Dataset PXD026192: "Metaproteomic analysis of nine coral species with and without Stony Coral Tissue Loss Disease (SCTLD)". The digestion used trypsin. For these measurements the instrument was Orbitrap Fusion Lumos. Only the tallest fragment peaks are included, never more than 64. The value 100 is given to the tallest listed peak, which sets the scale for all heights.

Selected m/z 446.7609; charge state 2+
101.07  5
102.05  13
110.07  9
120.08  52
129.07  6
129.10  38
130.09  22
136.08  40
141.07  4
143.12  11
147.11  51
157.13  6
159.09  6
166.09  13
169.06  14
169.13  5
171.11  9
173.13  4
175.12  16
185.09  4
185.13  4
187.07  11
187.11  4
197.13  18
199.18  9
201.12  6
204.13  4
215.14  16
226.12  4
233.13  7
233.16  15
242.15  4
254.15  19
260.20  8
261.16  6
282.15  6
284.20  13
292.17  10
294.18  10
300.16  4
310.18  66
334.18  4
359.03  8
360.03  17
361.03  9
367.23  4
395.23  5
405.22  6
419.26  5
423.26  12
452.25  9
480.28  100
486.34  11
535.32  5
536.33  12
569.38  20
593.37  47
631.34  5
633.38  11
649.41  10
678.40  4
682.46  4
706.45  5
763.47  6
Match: EGILGLYK
Probability correct: 50%
Also possible: EGLLGLYK, 50%
I/L variants: identical fragment masses.
Neutral mass: 891.507 Da
Fragment matches (top candidate): 102.05 is a1+, 129.10 is y1-H2O+, 130.09 is y1-NH3+, 136.08 is imm Y, 143.12 is internal GI-CO, 147.11 is y1+, 169.06 is b2-H2O+, 171.11 is internal GI, 187.07 is b2+, 282.15 is b3-H2O+, 284.20 is internal GIL, 292.17 is y2-H2O+, 300.16 is b3+, 310.18 is y2+, 334.18 is internal GLY, 395.23 is b4-H2O+, 423.26 is y3+, 452.25 is b5-H2O+, 480.28 is y4+, 593.37 is y5+, 706.45 is y6+, 763.47 is y7+